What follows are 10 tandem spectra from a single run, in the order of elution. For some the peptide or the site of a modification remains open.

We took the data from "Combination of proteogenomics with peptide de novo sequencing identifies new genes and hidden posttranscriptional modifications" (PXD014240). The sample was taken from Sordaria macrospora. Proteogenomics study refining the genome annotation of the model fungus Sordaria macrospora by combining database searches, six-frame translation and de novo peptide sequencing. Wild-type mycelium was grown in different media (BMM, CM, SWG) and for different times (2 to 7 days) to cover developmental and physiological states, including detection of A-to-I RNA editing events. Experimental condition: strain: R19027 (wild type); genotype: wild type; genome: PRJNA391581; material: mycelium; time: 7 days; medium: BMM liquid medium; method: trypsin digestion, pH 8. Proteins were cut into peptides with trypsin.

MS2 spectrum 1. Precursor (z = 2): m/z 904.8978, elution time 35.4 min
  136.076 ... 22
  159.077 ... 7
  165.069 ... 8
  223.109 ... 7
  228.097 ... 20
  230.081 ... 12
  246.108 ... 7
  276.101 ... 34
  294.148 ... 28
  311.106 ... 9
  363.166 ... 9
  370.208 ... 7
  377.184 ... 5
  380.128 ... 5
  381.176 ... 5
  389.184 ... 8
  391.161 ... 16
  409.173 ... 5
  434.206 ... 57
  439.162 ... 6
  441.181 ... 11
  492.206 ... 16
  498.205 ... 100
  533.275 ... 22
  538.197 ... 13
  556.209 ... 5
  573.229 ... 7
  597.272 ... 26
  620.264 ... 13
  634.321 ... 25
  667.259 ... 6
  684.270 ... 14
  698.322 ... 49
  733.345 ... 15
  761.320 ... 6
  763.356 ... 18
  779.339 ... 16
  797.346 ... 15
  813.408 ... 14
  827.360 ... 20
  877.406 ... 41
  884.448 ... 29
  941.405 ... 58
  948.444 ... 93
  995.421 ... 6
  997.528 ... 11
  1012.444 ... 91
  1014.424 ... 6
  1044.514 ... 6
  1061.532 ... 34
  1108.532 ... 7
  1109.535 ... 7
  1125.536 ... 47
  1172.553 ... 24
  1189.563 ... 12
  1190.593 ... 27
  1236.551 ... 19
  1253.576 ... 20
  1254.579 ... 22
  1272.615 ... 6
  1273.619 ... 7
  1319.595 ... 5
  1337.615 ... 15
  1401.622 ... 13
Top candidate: ASSYM(+15.99)QLANETVGMM(+31.99)K
Conf.: possible, 50%
Alternatives: ASSYM(+15.99)QLANETVGM(+31.99)MK (possible, 40%)
What each peak is, assuming the first: 136.076 (Y immonium), 159.077 (b2), 228.097 (b3-H2O), 246.108 (b3), 276.101 (int(M(+15.99)Q)), 311.106 (int(YM(+15.99))), 381.176 (a4), 389.184 (int(M(+15.99)QL)), 391.161 (b4-H2O), 409.173 (b4), 439.162 (int(YM(+15.99)Q)), 441.181 (y3), 492.206 (b5-CH4SO), 498.205 (y4), 538.197 (b5-H2O), 556.209 (b5), 597.272 (y5), 620.264 (b6-CH4SO), 684.270 (b6), 698.322 (y6), 779.339 (b7-H2O), 797.346 (b7), 827.360 (y7), 941.405 (y8), 995.421 (y9-NH3), 1012.444 (y9), 1125.536 (y10), 1236.551 (y11-NH3), 1253.576 (y11), 1254.579 (y11 M+1)

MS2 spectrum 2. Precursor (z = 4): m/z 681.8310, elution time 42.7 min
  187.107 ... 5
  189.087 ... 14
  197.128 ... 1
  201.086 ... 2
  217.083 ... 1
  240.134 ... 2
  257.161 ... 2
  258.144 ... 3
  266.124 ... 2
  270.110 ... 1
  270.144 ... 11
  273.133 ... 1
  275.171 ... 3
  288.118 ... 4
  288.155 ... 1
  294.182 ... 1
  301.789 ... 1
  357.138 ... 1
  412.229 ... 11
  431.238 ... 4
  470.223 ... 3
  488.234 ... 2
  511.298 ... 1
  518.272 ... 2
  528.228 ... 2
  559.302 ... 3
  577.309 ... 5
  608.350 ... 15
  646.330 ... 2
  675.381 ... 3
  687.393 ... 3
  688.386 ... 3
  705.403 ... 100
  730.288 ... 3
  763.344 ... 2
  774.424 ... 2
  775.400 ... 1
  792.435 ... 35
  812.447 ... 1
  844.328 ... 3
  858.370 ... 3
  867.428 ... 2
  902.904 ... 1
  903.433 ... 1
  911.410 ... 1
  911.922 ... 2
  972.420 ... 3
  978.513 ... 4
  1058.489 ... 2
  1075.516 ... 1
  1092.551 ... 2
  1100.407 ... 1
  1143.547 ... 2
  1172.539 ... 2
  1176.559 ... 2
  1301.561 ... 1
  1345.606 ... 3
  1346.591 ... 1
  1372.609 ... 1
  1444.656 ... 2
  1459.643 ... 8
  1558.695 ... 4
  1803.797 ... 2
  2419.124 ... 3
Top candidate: TSVSAESLKPVTDN(+0.98)SDNWSPPVHQK
Conf.: likely, 75%
Alternatives: TSVSAESLKPVTDNSDN(+0.98)WSPPVHQK (unlikely, 10%)
What each peak is, assuming the first: 187.107 (int(SV)), 189.087 (b2), 197.128 (int(PV)), 201.086 (int(AE)), 217.083 (int(ES)), 257.161 (y2-H2O), 258.144 (y2-NH3), 266.124 (int(HQ)), 270.110 (int(SAE-H2O)), 270.144 (b3-H2O), 275.171 (y2), 288.118 (int(SAE)), 288.155 (b3), 294.182 (int(PPV)), 412.229 (y3), 431.238 (int(PPVH)), 511.298 (y4), 528.228 (int(PVTDN(+0.98))), 608.350 (y5), 705.403 (y6), 774.424 (y7-H2O), 792.435 (y7), 902.904 (y16-NH3(2+)), 978.513 (y8), 1092.551 (y9)

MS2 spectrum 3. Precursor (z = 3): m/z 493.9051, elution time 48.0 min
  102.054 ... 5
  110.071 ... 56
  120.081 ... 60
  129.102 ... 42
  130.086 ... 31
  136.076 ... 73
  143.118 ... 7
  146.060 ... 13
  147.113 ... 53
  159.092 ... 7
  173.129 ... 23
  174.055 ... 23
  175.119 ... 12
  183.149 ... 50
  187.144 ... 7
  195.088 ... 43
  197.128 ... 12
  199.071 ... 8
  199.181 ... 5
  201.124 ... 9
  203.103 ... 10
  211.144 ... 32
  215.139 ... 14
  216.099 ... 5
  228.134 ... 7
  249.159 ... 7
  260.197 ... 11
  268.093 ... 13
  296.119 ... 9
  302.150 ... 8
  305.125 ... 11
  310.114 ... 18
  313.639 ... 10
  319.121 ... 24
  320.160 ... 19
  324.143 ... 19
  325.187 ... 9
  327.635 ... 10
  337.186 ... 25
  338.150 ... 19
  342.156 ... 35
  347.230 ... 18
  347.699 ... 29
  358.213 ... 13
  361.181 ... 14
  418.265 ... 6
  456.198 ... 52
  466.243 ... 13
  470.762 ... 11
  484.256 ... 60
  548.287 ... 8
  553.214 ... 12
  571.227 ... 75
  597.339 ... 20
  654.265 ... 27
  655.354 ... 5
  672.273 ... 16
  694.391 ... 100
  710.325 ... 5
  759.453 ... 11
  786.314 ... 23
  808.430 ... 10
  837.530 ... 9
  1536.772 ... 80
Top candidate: HGFNDTNPIFW(+3.99)K
Conf.: probable, 90%
Cleavages seen: 10 of 11
What each peak is: 110.071 (H immonium), 120.081 (F immonium), 129.102 (y1-H2O), 130.086 (y1-NH3), 147.113 (y1), 159.092 (W immonium), 183.149 (int(PI-CO)), 195.088 (b2), 211.144 (int(PI)), 216.099 (int(TN)), 320.160 (y2-NH3), 324.143 (b3-H2O), 325.187 (int(NPI)), 327.635 (b6-H2O(2+)), 337.186 (y2), 338.150 (int(FW(+3.99))), 342.156 (b3), 347.699 (y5(2+)), 358.213 (int(PIF)), 456.198 (b4), 466.243 (y3-H2O), 484.256 (y3), 548.287 (int(PIFW(+3.99))), 553.214 (b5-H2O), 571.227 (b5), 597.339 (y4), 654.265 (b6-H2O), 672.273 (b6), 694.391 (y5), 786.314 (b7), 808.430 (y6)

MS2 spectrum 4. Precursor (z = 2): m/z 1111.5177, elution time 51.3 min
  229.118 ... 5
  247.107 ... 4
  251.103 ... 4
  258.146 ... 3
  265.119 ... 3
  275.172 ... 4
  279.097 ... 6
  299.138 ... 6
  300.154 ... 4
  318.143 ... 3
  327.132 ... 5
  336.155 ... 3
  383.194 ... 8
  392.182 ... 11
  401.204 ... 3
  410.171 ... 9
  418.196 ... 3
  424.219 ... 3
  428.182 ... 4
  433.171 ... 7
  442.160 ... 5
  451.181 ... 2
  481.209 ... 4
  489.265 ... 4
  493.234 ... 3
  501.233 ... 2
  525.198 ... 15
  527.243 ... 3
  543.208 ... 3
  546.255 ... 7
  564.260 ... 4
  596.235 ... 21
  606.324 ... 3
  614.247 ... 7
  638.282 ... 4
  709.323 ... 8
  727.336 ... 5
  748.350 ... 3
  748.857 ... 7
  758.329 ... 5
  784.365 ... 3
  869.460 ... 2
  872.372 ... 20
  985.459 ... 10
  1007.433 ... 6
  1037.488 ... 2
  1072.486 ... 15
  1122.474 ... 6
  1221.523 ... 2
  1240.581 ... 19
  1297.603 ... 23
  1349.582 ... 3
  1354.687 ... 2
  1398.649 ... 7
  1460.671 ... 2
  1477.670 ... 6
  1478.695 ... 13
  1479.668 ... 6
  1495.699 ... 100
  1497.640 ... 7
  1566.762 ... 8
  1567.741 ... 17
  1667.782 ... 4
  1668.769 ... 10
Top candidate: IDYYTAPTGPASIND(-18.01)GDDVQK
Conf.: possible, 45%
Alternatives: IDYYTAPTGPASINDGD(-18.01)DVQK (possible, 45%)
What each peak is, assuming the first: 229.118 (b2), 247.107 (int(YT-H2O)), 251.103 (int(DY-CO)), 258.146 (y2-NH3), 265.119 (int(YT)), 275.172 (y2), 279.097 (int(DY)), 299.138 (int(YY-CO)), 318.143 (int(YTA-H2O)), 327.132 (int(YY)), 336.155 (int(YTA)), 392.182 (b3), 410.171 (int(YYT-H2O)), 424.219 (int(PTGPA)), 428.182 (int(YYT)), 442.160 (int(DYY)), 489.265 (y4), 543.208 (int(DYYT)), 638.282 (b5-H2O), 709.323 (b6-H2O), 727.336 (b6), 748.350 (y15(2+)), 758.329 (y7), 872.372 (y8), 985.459 (y9), 1072.486 (y10), 1240.581 (y12), 1297.603 (y13), 1398.649 (y14), 1495.699 (y15), 1667.782 (y17)

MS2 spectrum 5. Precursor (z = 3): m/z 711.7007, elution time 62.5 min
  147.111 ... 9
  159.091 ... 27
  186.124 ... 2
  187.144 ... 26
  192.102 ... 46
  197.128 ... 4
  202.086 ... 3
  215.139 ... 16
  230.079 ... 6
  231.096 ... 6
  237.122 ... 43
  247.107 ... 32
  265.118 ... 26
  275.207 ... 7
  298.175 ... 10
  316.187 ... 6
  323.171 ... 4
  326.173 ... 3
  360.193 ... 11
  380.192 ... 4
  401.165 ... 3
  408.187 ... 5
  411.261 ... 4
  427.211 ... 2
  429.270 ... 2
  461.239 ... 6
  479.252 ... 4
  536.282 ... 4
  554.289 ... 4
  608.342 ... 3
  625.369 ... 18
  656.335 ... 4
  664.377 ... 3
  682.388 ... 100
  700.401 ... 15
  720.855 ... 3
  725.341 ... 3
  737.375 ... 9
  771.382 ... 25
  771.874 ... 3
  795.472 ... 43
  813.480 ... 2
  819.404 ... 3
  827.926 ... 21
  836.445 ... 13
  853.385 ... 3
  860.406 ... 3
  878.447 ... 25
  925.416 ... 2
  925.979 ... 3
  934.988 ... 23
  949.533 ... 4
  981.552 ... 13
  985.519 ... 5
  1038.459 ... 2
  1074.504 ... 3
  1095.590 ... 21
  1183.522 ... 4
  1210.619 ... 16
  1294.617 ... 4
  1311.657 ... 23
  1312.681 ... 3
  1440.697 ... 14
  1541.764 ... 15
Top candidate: no confident match

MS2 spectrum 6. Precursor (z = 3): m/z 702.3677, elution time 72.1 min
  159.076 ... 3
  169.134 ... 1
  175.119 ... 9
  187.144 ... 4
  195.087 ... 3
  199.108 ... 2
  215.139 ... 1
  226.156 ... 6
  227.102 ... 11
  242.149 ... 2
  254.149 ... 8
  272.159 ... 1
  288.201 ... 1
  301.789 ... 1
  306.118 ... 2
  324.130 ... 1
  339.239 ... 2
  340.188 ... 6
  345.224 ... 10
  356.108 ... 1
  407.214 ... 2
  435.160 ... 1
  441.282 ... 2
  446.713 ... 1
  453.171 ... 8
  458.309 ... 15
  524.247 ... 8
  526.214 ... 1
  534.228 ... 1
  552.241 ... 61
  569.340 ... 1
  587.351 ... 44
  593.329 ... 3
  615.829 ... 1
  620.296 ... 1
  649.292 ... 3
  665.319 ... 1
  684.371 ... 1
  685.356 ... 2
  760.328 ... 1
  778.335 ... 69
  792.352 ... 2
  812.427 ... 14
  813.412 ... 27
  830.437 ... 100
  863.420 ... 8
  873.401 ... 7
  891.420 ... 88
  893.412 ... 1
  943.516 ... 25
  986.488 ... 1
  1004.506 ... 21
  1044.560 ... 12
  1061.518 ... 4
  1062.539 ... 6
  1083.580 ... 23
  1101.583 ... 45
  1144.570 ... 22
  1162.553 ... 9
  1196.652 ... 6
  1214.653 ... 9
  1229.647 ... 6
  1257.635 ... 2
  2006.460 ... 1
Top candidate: HGEEVPELLGTIQN(+0.98)ELGIR
Conf.: confident, 98%
Cleavages seen: 16 of 18
What each peak is: 159.076 (int(GT)), 175.119 (y1), 187.144 (int(TI-CO)), 195.087 (b2), 199.108 (int(PE-CO)), 215.139 (int(TI)), 227.102 (int(PE)), 242.149 (int(IQ)), 254.149 (int(LGT-H2O)), 272.159 (int(LGT)), 288.201 (y2), 306.118 (b3-H2O), 324.130 (b3), 340.188 (int(PEL)), 345.224 (y3), 407.214 (y7-NH3(2+)), 435.160 (b4-H2O), 441.282 (y4-NH3), 453.171 (b4), 458.309 (y4), 524.247 (a5), 534.228 (b5-H2O), 552.241 (b5), 569.340 (y5-H2O), 587.351 (y5), 649.292 (b6), 684.371 (y6-H2O), 685.356 (y6-NH3), 760.328 (b7-H2O), 778.335 (b7), 812.427 (y7-H2O), 813.412 (y7-NH3), 830.437 (y7), 863.420 (a8), 873.401 (b8-H2O), 891.420 (b8), 943.516 (y8), 986.488 (b9-H2O), 1004.506 (b9), 1044.560 (y9), 1061.518 (b10), 1083.580 (y10-H2O), 1101.583 (y10), 1144.570 (b11-H2O), 1162.553 (b11), 1196.652 (y11-H2O), 1214.653 (y11), 1257.635 (b12-H2O)

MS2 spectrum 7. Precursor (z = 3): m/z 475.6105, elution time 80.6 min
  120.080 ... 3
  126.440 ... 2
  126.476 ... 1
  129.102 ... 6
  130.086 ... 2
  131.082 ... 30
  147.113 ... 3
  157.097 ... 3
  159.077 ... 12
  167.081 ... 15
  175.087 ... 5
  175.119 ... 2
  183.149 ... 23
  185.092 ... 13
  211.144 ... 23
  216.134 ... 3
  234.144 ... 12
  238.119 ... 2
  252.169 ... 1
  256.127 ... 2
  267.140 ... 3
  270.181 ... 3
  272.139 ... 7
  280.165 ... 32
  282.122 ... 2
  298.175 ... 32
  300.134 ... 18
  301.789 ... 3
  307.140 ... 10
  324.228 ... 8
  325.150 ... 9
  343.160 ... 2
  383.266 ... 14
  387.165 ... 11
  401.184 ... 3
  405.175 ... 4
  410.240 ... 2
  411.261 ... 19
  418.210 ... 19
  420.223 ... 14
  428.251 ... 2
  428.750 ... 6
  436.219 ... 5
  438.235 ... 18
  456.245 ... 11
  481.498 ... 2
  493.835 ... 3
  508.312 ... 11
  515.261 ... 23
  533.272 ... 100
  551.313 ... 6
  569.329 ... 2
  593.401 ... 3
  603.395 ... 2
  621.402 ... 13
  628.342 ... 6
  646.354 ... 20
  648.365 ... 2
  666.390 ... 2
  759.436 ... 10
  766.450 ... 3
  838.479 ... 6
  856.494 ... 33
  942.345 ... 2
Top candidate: SAPSLIPLLPW(+15.99)SK
Conf.: likely, 75%
What each peak is: 129.102 (y1-H2O), 130.086 (y1-NH3), 131.082 (a2), 147.113 (y1), 157.097 (int(PS-CO)), 159.077 (b2), 167.081 (int(PS-H2O)), 183.149 (int(IP-CO)), 185.092 (int(PS)), 211.144 (int(IP)), 216.134 (y2-H2O), 234.144 (y2), 238.119 (b3-H2O), 256.127 (b3), 267.140 (y4(2+)), 272.139 (int(PW(+15.99)-CO)), 280.165 (int(PSL-H2O)), 298.175 (int(PSL)), 300.134 (int(PW(+15.99))), 324.228 (int(LIP)), 325.150 (b4-H2O), 343.160 (b4), 387.165 (int(PW(+15.99)S)), 411.261 (int(PSLI)), 418.210 (y3-H2O), 428.251 (a5), 428.750 (y7(2+)), 436.219 (y3), 438.235 (b5-H2O), 456.245 (b5), 508.312 (int(PSLIP)), 515.261 (y4-H2O), 533.272 (y4), 551.313 (b6-H2O), 569.329 (b6), 628.342 (y5-H2O), 646.354 (y5), 648.365 (b7-H2O), 666.390 (b7), 759.436 (y6), 838.479 (y7-H2O), 856.494 (y7)

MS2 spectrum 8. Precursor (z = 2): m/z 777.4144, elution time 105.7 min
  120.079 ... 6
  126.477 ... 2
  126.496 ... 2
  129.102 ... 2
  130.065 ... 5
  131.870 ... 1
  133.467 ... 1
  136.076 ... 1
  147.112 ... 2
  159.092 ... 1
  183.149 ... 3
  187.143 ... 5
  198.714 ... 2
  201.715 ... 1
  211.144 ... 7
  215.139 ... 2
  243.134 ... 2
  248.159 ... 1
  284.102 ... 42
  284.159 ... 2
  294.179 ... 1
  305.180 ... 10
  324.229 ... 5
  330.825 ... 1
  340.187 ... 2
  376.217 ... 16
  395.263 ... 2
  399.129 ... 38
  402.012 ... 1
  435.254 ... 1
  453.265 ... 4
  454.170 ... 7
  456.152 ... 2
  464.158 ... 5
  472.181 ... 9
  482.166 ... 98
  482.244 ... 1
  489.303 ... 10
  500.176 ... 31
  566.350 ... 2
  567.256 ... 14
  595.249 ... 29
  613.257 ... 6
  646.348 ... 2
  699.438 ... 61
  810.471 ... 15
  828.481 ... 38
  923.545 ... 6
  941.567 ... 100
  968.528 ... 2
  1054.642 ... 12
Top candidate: WN(-17.03)DTIIEPLLAGTK
Conf.: likely, 70%
What each peak is: 129.102 (y1-H2O), 147.112 (y1), 159.092 (W immonium), 183.149 (int(PL-CO)), 187.143 (int(TI-CO)), 211.144 (int(PL)), 215.139 (int(TI)), 243.134 (int(IE)), 248.159 (y2), 284.102 (b2), 305.180 (y3), 324.229 (int(PLL)), 340.187 (int(IEP)), 376.217 (y4), 395.263 (int(PLLA)), 399.129 (b3), 472.181 (a4), 482.166 (b4-H2O), 489.303 (y5), 500.176 (b4), 595.249 (b5-H2O), 613.257 (b5), 699.438 (y7), 810.471 (y8-H2O), 828.481 (y8), 923.545 (y9-H2O), 941.567 (y9), 1054.642 (y10)

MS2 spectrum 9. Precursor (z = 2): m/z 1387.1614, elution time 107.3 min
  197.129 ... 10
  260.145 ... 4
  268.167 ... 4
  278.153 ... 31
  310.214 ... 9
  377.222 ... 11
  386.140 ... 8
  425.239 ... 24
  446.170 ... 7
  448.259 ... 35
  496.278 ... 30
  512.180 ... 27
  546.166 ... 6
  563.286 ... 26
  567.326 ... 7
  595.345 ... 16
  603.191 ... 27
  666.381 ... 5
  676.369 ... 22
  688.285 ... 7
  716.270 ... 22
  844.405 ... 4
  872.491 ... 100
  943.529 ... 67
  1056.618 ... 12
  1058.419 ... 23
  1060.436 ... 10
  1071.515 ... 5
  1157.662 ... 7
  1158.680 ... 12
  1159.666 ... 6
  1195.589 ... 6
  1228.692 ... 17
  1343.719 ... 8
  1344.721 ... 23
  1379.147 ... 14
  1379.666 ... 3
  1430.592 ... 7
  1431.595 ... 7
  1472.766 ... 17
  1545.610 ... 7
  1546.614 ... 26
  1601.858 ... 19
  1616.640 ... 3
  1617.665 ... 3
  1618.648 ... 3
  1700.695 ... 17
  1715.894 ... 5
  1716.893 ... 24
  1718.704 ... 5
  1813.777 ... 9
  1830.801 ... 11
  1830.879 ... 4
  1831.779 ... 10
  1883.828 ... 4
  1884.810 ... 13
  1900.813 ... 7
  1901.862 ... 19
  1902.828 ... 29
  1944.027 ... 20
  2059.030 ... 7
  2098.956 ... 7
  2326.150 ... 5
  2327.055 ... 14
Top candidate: C(+39.99)LEC(+57.02)GIDNLDKEDATIAPVIDAVMK
Conf.: likely, 70%
What each peak is: 197.129 (int(PV)), 260.145 (y2-H2O), 268.167 (int(APV)), 278.153 (y2), 310.214 (int(PVI)), 377.222 (y3), 386.140 (b3), 425.239 (int(PVID)), 446.170 (int(C(+57.02)GID)), 448.259 (y4), 496.278 (int(PVIDA)), 546.166 (b4), 563.286 (y5), 595.345 (int(PVIDAV)), 603.191 (b5), 676.369 (y6), 716.270 (b6), 872.491 (y8), 943.529 (y9), 1056.618 (y10), 1058.419 (b9), 1157.662 (y11), 1228.692 (y12), 1343.719 (y13), 1430.592 (b12), 1431.595 (b12 M+1), 1472.766 (y14), 1545.610 (b13), 1616.640 (b14), 1700.695 (b15-NH3), 1715.894 (y16), 1813.777 (b16-NH3), 1830.801 (b16), 1883.828 (b17-H2O), 1884.810 (b17-NH3)

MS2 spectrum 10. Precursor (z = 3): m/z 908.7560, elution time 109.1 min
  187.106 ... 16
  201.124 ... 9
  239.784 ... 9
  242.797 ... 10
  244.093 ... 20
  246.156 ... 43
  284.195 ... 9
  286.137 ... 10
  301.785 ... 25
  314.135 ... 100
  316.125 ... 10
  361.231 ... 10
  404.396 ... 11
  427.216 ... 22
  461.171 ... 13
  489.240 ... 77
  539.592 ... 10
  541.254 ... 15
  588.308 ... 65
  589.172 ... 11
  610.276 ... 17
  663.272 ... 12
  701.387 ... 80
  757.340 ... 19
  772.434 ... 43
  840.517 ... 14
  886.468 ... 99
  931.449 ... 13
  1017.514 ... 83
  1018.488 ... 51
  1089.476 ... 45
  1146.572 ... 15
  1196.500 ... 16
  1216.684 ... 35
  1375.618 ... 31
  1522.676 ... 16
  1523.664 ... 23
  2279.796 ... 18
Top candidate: (+26.02)-TGELNSFQDALFDNEMNALVNEAR
Conf.: probable, 90%
Cleavages seen: 14 of 23
What each peak is: 244.093 (int(QD)), 246.156 (y2), 284.195 (int(ALV)), 286.137 (a3), 314.135 (b3), 427.216 (b4), 489.240 (y4), 541.254 (b5), 588.308 (y5), 610.276 (b6-H2O), 701.387 (y6), 757.340 (b7-H2O), 772.434 (y7), 886.468 (y8), 1017.514 (y9), 1089.476 (b10), 1146.572 (y10), 1375.618 (y12), 1522.676 (y13)